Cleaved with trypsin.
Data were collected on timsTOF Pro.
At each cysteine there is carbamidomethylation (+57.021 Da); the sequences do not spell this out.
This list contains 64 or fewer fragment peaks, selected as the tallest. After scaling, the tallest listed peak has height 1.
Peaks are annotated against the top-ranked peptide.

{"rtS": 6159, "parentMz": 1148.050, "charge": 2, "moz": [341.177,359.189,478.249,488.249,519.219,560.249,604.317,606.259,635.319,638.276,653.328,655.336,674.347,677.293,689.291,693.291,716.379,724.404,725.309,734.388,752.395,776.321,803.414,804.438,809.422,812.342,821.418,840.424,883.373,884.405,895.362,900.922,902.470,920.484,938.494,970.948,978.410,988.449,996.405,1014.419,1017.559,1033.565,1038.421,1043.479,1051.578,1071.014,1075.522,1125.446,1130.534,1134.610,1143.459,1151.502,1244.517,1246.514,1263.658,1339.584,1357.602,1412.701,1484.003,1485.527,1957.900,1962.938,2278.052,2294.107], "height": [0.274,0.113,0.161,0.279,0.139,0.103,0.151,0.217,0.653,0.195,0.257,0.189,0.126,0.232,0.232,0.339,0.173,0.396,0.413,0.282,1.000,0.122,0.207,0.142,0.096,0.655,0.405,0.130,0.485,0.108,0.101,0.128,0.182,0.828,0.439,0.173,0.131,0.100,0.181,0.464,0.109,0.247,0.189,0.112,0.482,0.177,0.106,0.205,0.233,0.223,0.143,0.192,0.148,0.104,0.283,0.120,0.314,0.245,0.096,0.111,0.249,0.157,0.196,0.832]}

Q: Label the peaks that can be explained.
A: 478.249 y5, 638.276 y6, 725.309 y7, 812.342 y8, 883.373 y9, 1014.419 y10, 1143.459 y11, 1244.517 y12, 1357.602 y13, 653.328 b6, 752.395 b7, 938.494 b9, 1051.578 b10, 1412.701 b13, 359.189 y4-H2O, 996.405 y10-H2O, 1125.446 y11-H2O, 1339.584 y13-H2O, 488.249 b5-H2O, 635.319 b6-H2O, 734.388 b7-H2O, 821.418 b8-H2O, 920.484 b9-H2O, 1033.565 b10-H2O, 1134.610 b11-H2O, 1263.658 b12-H2O, 1957.900 b19-H2O, 724.404 a7

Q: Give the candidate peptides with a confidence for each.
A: FAVSTFVSVLTEMASSCTGLST
Est. probability: 0.99
Other possibilities: none

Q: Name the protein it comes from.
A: Protein LEG1 homolog (LOC106607754, A0A1S3S853, Salmo salar), residues 342 to 363.

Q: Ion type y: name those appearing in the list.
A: y5, y6, y7, y8, y9, y10, y11, y12 and y13.